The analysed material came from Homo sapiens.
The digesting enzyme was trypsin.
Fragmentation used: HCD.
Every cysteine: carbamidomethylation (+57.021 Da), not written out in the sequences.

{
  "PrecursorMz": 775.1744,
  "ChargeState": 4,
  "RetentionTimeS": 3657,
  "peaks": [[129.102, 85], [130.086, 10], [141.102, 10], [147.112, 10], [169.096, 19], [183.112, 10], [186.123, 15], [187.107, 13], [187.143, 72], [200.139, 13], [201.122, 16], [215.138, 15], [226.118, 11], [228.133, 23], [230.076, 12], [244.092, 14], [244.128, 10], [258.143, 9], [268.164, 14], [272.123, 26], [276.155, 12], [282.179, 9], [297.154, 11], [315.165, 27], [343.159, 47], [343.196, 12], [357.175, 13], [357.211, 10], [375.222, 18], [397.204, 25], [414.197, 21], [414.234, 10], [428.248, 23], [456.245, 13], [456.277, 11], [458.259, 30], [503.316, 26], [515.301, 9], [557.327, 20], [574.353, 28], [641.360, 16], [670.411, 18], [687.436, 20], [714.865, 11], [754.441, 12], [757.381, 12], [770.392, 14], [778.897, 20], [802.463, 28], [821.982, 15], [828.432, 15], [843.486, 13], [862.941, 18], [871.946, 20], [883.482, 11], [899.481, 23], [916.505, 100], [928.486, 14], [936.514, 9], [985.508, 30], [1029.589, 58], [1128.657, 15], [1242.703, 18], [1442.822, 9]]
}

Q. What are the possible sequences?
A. TLKDVLNDSENKAQVSLNVLNDLAKVEK (near certain)

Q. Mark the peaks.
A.
ion	m/z
y(1)-H2O	129.102
y(1)-NH3	130.086
y(1)	147.112
internal VS-H2O	169.096
internal SL-H2O	183.112
internal VS	187.107
a(2)	187.143
internal KA	200.139
internal SL	201.122
b(2)	215.138
internal LN	228.133
internal ND	230.076
internal EN	244.092
internal KD	244.128
y(2)-H2O	258.143
y(2)	276.155
internal QVS-H2O	297.154
internal QVS	315.165
internal LND	343.159
internal KDV	343.196
y(3)-H2O	357.211
y(3)	375.222
internal NDLA	414.197
internal VSLN	414.234
internal QVSL	428.248
internal LNDL	456.245
internal LKDV	456.277
b(4)	458.259
y(4)	503.316
y(9)++	515.301
b(5)	557.327
y(5)	574.353
b(6)	670.411
y(6)	687.436
b(13)++	714.865
b(14)++	778.897
y(7)	802.463
b(15)++	828.432
b(16)-H2O++	862.941
b(16)++	871.946
b(8)	899.481
y(8)	916.505
b(17)++	928.486
b(18)++	985.508
y(9)	1029.589
y(10)	1128.657
y(11)	1242.703
y(13)	1442.822

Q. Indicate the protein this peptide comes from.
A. Utrophin (UTRN, P46939), residues 918 to 945.

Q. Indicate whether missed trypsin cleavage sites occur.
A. No cut occurred after K3, K12 and K25, so the count is 3.

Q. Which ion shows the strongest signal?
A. m/z 916.505: y(8), the last 8 residues (NDLAKVEK), charge 1+.